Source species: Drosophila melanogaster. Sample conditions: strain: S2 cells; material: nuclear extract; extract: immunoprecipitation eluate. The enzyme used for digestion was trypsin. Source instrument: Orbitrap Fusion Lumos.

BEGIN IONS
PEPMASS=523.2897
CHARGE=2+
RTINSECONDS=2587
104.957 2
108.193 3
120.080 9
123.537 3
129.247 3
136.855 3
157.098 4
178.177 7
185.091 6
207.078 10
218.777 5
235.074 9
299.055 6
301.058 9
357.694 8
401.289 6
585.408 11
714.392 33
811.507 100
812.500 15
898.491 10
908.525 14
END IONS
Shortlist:
1. M(ox)SPEAILLR, probability 90%
Mods: oxidation on M1
Elemental formula: C45H80N12O14S
Mass error: +1.0 ppm
Explained intensity: 53%
Bond coverage: 3 of 8
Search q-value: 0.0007
Order taken from the database: M1-S2, P3-E4, A5-I6, L7-R9
Annotated peaks:
157.098  internal SP-28
185.091  internal SP
207.078  a2
235.074  b2
401.289  y3
585.408  y5
811.507  y7